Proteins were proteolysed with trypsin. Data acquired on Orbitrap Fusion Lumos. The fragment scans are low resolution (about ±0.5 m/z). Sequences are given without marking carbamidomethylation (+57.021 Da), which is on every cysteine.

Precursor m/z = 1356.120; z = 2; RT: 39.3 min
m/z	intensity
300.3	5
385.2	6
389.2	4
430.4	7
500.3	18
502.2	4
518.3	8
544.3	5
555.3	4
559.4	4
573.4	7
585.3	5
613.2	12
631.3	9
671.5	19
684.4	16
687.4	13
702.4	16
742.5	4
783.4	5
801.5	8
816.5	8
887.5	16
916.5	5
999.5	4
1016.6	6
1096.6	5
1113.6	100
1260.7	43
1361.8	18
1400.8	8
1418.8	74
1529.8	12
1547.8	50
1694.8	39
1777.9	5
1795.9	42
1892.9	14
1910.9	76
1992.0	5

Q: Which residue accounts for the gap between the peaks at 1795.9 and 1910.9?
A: A gap of 115.0 fits aspartate (D), residue mass 115.0.

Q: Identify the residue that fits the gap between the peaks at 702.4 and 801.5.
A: The residue mass of valine (V) is 99.1, which matches the gap of 99.1.

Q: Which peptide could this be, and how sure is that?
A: ESDADLAVDTFEGTFPEAEQEALAR
Match confidence: confident

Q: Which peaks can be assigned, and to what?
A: b(4)-H2O at 385.2 | y(4) at 430.4 | b(5)-H2O at 500.3 | b(5) at 518.3 | y(5) at 559.4 | b(6)-H2O at 613.2 | b(6) at 631.3 | b(7)-H2O at 684.4 | y(6) at 687.4 | b(7) at 702.4 | b(8)-H2O at 783.4 | b(8) at 801.5 | y(7) at 816.5 | y(8) at 887.5 | b(9) at 916.5 | y(9) at 1016.6 | y(10)-NH3 at 1096.6 | y(10) at 1113.6 | y(11) at 1260.7 | y(12) at 1361.8 | y(13)-H2O at 1400.8 | y(13) at 1418.8 | y(14)-H2O at 1529.8 | y(14) at 1547.8 | y(15) at 1694.8 | y(16)-H2O at 1777.9 | y(16) at 1795.9 | y(17)-H2O at 1892.9 | y(17) at 1910.9 | y(18)-H2O at 1992.0

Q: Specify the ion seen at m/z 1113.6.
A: The peak at m/z 1113.6 comes from y(10), that is, the last 10 residues (PEAEQEALAR), charge 1+.

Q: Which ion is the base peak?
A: At m/z 1113.6 the ion is y(10), which denotes the last 10 residues (PEAEQEALAR), charge 1+.

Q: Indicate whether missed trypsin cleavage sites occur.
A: None were missed.